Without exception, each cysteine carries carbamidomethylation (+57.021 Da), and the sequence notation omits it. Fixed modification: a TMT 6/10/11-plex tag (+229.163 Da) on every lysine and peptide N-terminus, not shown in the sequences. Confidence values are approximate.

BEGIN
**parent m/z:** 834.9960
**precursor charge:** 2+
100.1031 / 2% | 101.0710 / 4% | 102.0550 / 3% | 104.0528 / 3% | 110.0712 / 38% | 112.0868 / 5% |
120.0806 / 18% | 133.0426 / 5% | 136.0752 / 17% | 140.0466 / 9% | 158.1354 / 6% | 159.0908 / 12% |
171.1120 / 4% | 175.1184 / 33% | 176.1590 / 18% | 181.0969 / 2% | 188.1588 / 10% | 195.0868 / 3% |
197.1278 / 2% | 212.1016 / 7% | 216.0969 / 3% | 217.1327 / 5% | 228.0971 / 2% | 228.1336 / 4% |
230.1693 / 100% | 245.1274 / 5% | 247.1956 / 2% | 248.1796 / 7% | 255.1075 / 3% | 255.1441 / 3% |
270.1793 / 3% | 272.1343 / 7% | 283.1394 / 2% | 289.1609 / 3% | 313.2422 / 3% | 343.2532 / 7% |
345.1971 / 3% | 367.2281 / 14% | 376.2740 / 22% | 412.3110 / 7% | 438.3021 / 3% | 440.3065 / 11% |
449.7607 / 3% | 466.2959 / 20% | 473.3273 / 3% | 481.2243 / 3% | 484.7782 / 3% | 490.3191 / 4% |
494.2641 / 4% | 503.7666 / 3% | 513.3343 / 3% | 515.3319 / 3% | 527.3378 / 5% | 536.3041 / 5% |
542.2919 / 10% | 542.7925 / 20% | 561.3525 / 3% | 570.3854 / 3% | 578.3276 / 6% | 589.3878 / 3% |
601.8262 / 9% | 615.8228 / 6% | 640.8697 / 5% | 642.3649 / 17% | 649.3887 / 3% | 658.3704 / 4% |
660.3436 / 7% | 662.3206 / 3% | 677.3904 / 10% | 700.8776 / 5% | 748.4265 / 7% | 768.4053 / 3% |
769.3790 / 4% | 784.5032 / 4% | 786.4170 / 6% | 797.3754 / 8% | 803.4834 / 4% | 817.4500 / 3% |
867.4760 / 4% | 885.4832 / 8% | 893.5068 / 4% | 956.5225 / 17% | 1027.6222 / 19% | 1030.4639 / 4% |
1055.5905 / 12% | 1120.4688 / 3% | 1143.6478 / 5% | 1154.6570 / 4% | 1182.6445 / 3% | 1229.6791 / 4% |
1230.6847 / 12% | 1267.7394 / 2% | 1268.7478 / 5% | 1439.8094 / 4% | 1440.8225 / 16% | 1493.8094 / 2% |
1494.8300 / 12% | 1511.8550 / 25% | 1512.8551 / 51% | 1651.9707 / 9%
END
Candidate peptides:
1) PLSDGSVAVVLLNR [99%]
Modified residues: only the fixed ones | Formula: C71[13C]4H130N19[15N]O22 | Monoisotopic mass: 1667.9773 Da | Precursor error: +0.1 ppm | Intensity explained: 32% | Protein: Alpha-galactosidase (NEMVEDRAFT_v1g170108, A7SFR2) | Residues: 334-347 | Protein's organism: Nematostella vectensis
Interpreted peaks:
y1: 175.1184
y2: 289.1609
y4: 515.3319
y7: 784.5032
y10: 1027.6222
y12: 1229.6791
b2: 440.3065
b3: 527.3378
b4: 642.3649
b6: 786.4170
b7: 885.4832
b8: 956.5225
b9: 1055.5905
b10: 1154.6570
b11: 1267.7394
y2-NH3: 272.1343
b6-H2O: 768.4053
b7-H2O: 867.4760
a2: 412.3110
imm R-NH3: 112.0868
intact tag: 230.1693

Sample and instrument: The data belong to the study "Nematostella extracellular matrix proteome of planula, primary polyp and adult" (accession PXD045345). The sample was taken from Nematostella vectensis. Sample details: material: decellularized mesoglea (extracellular matrix). The proteins were cleaved with trypsin. The instrument was Q Exactive.